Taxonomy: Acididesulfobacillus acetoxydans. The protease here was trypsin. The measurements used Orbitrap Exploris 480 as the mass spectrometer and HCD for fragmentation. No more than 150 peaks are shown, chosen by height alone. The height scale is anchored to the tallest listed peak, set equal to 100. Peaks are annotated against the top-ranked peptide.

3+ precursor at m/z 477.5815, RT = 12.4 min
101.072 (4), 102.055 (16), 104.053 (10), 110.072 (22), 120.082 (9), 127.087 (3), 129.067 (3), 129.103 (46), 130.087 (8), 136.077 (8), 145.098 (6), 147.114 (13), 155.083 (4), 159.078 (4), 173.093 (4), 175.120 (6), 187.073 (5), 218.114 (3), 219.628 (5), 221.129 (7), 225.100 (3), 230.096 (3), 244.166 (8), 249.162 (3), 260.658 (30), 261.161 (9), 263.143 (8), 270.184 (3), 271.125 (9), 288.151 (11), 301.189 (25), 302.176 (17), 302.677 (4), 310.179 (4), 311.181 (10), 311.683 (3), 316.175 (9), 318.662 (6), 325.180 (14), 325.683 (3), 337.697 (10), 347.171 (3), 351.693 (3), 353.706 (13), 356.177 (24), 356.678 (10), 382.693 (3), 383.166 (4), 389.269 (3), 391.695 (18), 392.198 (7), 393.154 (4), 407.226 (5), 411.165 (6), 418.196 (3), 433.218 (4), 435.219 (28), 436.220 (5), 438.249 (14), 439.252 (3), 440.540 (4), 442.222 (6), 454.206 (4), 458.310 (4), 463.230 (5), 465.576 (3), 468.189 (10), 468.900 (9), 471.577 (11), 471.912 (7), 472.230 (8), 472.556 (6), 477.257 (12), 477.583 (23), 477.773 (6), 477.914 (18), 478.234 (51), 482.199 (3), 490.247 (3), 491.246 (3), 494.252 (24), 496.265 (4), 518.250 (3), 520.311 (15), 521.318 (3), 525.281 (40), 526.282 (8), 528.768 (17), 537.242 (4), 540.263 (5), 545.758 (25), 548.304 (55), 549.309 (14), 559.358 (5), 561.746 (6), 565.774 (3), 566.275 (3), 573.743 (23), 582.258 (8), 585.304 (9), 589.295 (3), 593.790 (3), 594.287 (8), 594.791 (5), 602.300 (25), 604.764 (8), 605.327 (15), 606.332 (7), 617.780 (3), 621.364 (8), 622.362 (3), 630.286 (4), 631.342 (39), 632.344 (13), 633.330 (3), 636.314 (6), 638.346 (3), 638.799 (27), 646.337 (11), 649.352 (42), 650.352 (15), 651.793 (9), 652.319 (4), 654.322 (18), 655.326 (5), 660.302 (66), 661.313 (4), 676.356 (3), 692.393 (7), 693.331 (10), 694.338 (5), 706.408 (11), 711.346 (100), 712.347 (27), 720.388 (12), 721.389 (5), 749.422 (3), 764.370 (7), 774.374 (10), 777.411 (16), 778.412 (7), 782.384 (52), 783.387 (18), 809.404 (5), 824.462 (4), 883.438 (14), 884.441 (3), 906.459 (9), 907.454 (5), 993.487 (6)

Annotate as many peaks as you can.
y1 = 147.114 | y2 = 244.166 | y3 = 301.189 | y4 = 438.249 | y4++ = 219.628 | y5 = 525.281 | y5++ = 263.143 | y6 = 654.322 | y7 = 711.346 | y7++ = 356.177 | y8 = 782.384 | y8++ = 391.695 | y9 = 883.438 | y9++ = 442.222 | b2 = 288.151 | b3 = 435.219 | b3++ = 218.114 | b4 = 548.304 | b5 = 649.352 | b5++ = 325.180 | b6 = 720.388 | b7 = 777.411 | b8 = 906.459 | b9 = 993.487 | b10++ = 565.774 | b11++ = 594.287 | y1-H2O = 129.103 | y1-NH3 = 130.087 | y6-H2O = 636.314 | y6-H2O++ = 318.662 | y7-H2O = 693.331 | y7-H2O++ = 347.171 | y8-H2O = 764.370 | y8-H2O++ = 382.693 | y9-H2O++ = 433.218 | y10-NH3++ = 490.247 | b2-NH3 = 271.125 | b3-NH3 = 418.196 | b5-H2O = 631.342 | b5-H2O++ = 316.175 | b6-H2O++ = 351.693 | a3 = 407.226 | a4 = 520.311 | a6 = 692.393 | a7 = 749.422 | parent-H2O+++ = 471.577 | parent+++ = 477.583 | AG-CO internal = 101.072 | GP-CO internal = 127.087 | AG internal = 129.067 | TA-CO internal = 145.098 | GP internal = 155.083 | GE-CO internal = 159.078 | TA internal = 173.093 | GE internal = 187.073 | SH internal = 225.100 | FL internal = 261.161 | GESH internal = 411.165 | imm E = 102.055 | imm M = 104.053 | imm H = 110.072 | imm F = 120.082 | b5++ isotope = 325.683 | y7++ isotope = 356.678 | y8++ isotope = 392.198 | b3 isotope = 436.220 | y4 isotope = 439.252 | parent-H2O+++ isotope = 471.912 | parent+++ isotope = 477.914 | a4 isotope = 521.318 | y5 isotope = 526.282 | b4 isotope = 549.309 | b10++ isotope = 566.275 | b11++ isotope = 594.791 | b5-H2O isotope = 632.344 | b5 isotope = 650.352 | y6 isotope = 655.326 | y7-H2O isotope = 694.338 | y7 isotope = 712.347 | b6 isotope = 721.389 | b7 isotope = 778.412 | y8 isotope = 783.387 | y9 isotope = 884.441 | b8 isotope = 907.454

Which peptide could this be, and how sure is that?
MRFLTAGESHGPK - 99%

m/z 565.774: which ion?
m/z 565.774: b10++, the first 10 residues (MRFLTAGESH), charge 2+.